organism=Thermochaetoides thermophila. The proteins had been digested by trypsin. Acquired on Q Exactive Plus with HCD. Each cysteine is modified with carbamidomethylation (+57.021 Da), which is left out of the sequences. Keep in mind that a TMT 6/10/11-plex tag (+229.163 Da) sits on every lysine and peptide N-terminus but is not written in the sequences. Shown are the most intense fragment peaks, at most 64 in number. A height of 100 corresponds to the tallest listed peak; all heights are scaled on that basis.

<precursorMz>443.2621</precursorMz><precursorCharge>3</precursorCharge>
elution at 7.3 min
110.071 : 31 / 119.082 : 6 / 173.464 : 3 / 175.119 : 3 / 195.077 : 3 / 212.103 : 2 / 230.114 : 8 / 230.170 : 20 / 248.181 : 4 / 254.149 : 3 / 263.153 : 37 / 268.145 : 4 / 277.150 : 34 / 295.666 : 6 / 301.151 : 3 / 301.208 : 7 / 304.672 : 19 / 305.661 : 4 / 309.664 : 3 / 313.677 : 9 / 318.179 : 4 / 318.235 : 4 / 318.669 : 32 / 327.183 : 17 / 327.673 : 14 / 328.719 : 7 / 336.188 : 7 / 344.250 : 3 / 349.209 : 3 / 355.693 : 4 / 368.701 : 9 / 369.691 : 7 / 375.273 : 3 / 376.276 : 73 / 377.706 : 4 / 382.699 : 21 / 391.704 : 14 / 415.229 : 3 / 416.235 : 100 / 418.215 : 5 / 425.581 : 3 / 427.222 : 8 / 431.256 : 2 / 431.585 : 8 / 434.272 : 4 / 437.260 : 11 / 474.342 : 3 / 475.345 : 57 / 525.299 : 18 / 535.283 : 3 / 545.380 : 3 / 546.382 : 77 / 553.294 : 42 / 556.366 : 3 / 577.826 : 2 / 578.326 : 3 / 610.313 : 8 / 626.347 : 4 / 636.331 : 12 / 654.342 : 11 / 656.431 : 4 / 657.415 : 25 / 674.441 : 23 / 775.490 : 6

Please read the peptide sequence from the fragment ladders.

The precursor's neutral mass is 1326.764 Da, given m/z 443.2621 and charge 3+.

Here is the y series, read from the C-terminus and starting from water plus a proton (19.018):
y1 376.276: +357.258 = K(+229.16)
y2 475.345: +99.069 = V
y3 546.382: +71.037 = A
y4 674.441: +128.059 = Q
y5 775.490: +101.049 = T
Difference between MH+ and the last y ion: 552.28 = a gap, perhaps H + W, after taking off the terminal +229.16

The b series goes from the N-terminus, and its starting value is a proton (1.007):
b1 301.208: +300.201 = A with the terminal +229.16
b2 416.235: +115.027 = D
b3 553.294: +137.059 = H
b4 654.342: +101.048 = T

The peptide matched here is ADHTQAVK; its mass is calculated as 1326.766 Da.

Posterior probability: 0.99
Fragment annotation: imm. H (110.071), int TQ-H2O (212.103), int TQ (230.114), cleaved tag (230.170), b(3)-H2O^2 (268.145), b(3)^2 (277.150), int TQA (301.151), b(1) (301.208), b(4)-H2O^2 (318.669), b(4)^2 (327.673), y(1) (376.276), b(5)-H2O^2 (382.699), b(5)^2 (391.704), b(2) (416.235), b(6)-H2O^2 (418.215), b(6)^2 (427.222), precursor-H2O^3 (437.260), y(2) (475.345), a(3) (525.299), b(3)-H2O (535.283), y(3) (546.382), b(3) (553.294), a(4) (626.347), b(4)-H2O (636.331), b(4) (654.342), y(4)-H2O (656.431), y(4)-NH3 (657.415), y(4) (674.441), y(5) (775.490)